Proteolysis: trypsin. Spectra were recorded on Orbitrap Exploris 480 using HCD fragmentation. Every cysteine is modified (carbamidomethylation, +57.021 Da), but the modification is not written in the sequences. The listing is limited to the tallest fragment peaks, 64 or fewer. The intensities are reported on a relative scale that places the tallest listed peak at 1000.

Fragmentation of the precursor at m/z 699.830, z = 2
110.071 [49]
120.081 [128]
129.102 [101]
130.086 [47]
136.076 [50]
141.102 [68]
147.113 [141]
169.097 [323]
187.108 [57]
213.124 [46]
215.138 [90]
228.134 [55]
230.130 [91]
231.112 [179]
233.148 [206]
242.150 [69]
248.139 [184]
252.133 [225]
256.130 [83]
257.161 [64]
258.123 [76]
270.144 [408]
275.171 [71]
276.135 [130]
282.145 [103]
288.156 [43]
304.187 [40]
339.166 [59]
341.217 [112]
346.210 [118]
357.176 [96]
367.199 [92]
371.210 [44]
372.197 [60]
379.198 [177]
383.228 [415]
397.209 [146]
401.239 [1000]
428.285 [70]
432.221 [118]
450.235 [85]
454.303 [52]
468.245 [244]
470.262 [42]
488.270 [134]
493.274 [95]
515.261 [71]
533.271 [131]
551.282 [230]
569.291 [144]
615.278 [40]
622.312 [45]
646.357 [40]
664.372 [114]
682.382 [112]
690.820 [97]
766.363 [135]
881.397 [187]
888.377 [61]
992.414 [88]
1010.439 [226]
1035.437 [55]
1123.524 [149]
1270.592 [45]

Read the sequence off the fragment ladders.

The precursor appears at m/z 699.830 with charge 2+; its neutral mass is 1397.645 Da.

y fragments, read from the C-terminus, starting with one water and one proton (19.018):
y1 147.113: +128.095 = K
y2 275.171: +128.058 = Q
y3 346.210: +71.039 = A
y4 493.274: +147.064 = F
y5 622.312: +129.038 = E
y7 766.363: +144.051 = tentatively G + S, order unknown
y8 881.397: +115.034 = a mass that would fit D
y9 1010.439: +129.042 = E
y10 1123.524: +113.085 = L/I
y11 1270.592: +147.068 = F
Interval from the last y ion to the full peptide (MH+): 128.06 = Q

These steps get as far as QFLE[115.034][144.051]EFAQK, leaving the gaps open. L = Leu or Ile.

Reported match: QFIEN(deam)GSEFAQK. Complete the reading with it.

N(deam) weighs 115.027, for the gap of 115.034.
GS weighs 144.053, for the gap of 144.051.
Its calculated mass is 1397.646 Da, and the precursor gives 1397.645.

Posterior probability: 99%
Fragment annotation:
1010.439 → y9
881.397 → y8
248.139 → a2
1123.524 → y10
147.113 → y1
766.363 → y7
276.135 → b2
120.081 → imm(F)
346.210 → y3
129.102 → y1-H2O
690.820 → p-H2O(2+)
493.274 → y4
258.123 → b2-H2O
275.171 → y2
257.161 → y2-H2O
888.377 → b8-H2O
372.197 → b3-NH3
1035.437 → b9-H2O
130.086 → y1-NH3
622.312 → y5
1270.592 → y11
371.210 → b3-H2O
615.278 → b5-H2O